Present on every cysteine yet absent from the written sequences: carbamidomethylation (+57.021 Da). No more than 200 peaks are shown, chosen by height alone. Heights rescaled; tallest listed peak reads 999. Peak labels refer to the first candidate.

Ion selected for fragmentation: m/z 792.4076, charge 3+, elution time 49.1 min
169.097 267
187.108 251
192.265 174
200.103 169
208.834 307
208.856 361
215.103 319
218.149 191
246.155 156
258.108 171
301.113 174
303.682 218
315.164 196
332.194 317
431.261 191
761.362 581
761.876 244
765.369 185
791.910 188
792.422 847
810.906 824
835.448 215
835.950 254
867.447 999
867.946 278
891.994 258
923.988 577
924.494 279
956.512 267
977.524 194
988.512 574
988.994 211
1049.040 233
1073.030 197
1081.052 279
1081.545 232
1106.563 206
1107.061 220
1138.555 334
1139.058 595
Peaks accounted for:
a2 187.108
b2 215.103
y2 218.149
int(QE) 258.108
int(DGQ) 301.113
y3-17 315.164
y3 332.194
y4 431.261
y13^2+ 761.362
y14^2+ 810.906
y15-64^2+ 835.448
y15-64^2+ 13C 835.950
y15^2+ 867.447
y15^2+ 13C 867.946
y16-64^2+ 891.994
y16^2+ 923.988
y16^2+ 13C 924.494
y17-64^2+ 956.512
y17^2+ 988.512
y19^2+ 1081.052
y19^2+ 13C 1081.545
y20-64^2+ 1106.563
y20-64^2+ 13C 1107.061
y20^2+ 1138.555
y20^2+ 13C 1139.058
Proposed peptide: VDGQELLVMREEDIM(ox)AVVNAK
Chance of being right: 75%
Could also be: VDGQELLVM(ox)REEDIMAVVNAK (prob. 20%)
These differ only in where the modification sits.
Protein match: Co-chaperonin GroES (groES, Q9ZFE1)
Residues: 77-97
Observed mass: 2374.201 Da

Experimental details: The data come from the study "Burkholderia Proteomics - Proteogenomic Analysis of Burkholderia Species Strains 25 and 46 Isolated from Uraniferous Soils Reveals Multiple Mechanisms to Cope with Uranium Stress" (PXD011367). This one is from Burkholderia sp. H5.7(2011). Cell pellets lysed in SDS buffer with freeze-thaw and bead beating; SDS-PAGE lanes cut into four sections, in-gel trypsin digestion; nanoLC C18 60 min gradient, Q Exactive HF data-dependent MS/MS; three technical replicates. Recorded for this sample: strain: SRS-46; genome: SAMN08567954; material: cells; treatment: untreated (no uranium); dose: 0 µM uranium; time: 1 day; medium: 4 M medium with 0.04% yeast extract. Protease used: trypsin.